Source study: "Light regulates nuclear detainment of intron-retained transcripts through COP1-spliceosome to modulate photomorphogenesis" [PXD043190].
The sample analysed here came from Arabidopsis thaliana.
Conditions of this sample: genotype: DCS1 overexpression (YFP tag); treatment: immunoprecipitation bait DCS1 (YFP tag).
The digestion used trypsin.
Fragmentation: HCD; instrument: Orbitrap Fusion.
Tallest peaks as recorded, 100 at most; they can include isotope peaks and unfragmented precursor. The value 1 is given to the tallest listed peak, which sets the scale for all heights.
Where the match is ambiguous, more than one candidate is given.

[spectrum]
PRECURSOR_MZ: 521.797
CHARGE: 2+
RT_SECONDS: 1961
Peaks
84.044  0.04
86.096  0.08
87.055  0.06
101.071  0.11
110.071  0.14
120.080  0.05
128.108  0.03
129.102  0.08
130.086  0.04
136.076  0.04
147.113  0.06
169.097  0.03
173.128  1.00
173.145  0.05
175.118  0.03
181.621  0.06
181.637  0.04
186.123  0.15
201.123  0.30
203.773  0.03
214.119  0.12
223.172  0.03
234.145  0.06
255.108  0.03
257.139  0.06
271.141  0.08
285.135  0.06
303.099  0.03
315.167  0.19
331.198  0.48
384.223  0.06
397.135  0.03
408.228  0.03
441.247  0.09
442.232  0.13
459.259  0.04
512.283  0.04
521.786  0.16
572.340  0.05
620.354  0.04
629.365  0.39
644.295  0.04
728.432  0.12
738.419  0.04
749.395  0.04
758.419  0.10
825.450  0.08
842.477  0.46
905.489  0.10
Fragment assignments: 147.11 (y1 +K); 234.15 (y2 +S); 331.20 (y3 +P); 459.26 (y4 +Q); 572.34 (y5 +I); 629.37 (y6 +G); 728.43 (y7 +V); 842.48 (y8 +N); 201.12 (b2 +TV); 315.17 (b3 +N); 129.10 (y1-H2O); 130.09 (y1-NH3); 441.25 (y4-H2O); 442.23 (y4-NH3); 825.45 (y8-NH3); 173.13 (a2); 186.12 (int. VN-CO); 214.12 (int. VN); 271.14 (int. NVG); 384.22 (int. NVGI); 84.04 (immonium Q-NH3); 86.10 (immonium L/I); 87.06 (immonium N); 101.07 (immonium Q)
Match: TVNVGIQPSK
How sure: very high, 99%
Mods: none | Chemical formula: C45H79N13O15 | Theoretical neutral mass: 1041.5819 Da | Share of listed intensity explained: 76% | Bond coverage: 8 of 9 | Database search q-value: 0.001 | From protein: Large ribosomal subunit protein uL24z (RPL26A, P51414) | Location: 93-102 | Organism: Arabidopsis thaliana | Neutral mass: 1041.579 Da